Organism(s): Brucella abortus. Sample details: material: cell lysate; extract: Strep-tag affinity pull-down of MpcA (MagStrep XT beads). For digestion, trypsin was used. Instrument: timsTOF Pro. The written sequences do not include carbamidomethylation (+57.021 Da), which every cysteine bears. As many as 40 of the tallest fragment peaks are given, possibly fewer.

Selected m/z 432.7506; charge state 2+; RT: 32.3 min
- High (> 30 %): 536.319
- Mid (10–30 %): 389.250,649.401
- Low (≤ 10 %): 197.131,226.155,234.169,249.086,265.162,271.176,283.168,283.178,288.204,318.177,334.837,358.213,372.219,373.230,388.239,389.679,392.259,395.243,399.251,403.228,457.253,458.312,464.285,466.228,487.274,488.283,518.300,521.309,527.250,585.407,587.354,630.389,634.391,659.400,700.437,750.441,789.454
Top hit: GGTIFTIR - 99%
Formula: C39H65N11O11; Calculated monoisotopic mass: 863.4865 Da; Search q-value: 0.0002; Protein match: ADP/GDP-polyphosphate phosphotransferase (BruAb1_0323, Q57F61); Protein positions: 106-113; Species: Brucella abortus; Precursor neutral mass: 863.487 Da; Order not fixed by the main ion series: I7-R8
Assignments: 271.176 [y2-NH3], 288.204 [y2], 372.219 [y3-NH3], 389.250 [y3], 518.300 [y4-H2O], 536.319 [y4], 649.401 [y5], 750.441 [y6], 789.454 [y7-H2O]